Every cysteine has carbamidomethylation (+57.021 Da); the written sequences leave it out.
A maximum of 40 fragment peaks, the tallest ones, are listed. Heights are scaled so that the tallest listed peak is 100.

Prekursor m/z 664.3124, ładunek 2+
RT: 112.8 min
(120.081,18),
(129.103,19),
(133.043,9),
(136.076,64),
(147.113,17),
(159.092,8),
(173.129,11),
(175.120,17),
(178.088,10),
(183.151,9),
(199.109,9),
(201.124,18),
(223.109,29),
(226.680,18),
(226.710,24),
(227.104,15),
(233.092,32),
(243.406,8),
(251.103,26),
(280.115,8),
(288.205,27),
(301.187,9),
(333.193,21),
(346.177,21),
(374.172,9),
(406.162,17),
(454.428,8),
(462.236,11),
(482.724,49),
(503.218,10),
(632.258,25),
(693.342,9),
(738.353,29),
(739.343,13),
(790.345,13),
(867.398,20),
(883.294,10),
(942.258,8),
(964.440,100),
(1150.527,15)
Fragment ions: imm. F (120.081) | y1-H2O (129.103) | imm. Y (136.076) | y1 (147.113) | imm. W (159.092) | internal SL-CO (173.129) | internal PE-CO (199.109) | internal SL (201.124) | a2 (223.109) | internal PE (227.104) | b2-H2O (233.092) | b2 (251.103) | y2 (333.193) | b3-H2O (346.177) | internal PEF (374.172) | internal EFE (406.162) | y3 (462.236) | y7 2+ (482.724) | internal PEFE (503.218) | internal PEFEE (632.258) | y5 (738.353) | y6 (867.398) | y7 (964.440)
Interpretation: YSLPEFEEWK
Reliability: 0.99
Formula: C64H86N12O19
Intensity explained: 73%
Cleavages seen: 7 of 9
Source protein: DNA topoisomerase 2-alpha (TOP2A, P11388)
Protein's organism: Homo sapiens
Termini: one end was not made by the enzyme
Order not fixed by the main ion series: Y1-S2, F6-E7

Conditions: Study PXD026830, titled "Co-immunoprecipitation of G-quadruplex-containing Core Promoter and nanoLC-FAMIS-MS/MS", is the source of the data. The analysed material came from Homo sapiens. Conditions of this sample: strain: HEK293T; material: nuclear extract; extract: pull-down with biotinylated G4-containing core promoter DNA; treatment: vehicle (DMSO). The proteins underwent trypsin digestion. The mass spectrometer used was Orbitrap Exploris 480, with HCD as the fragmentation method.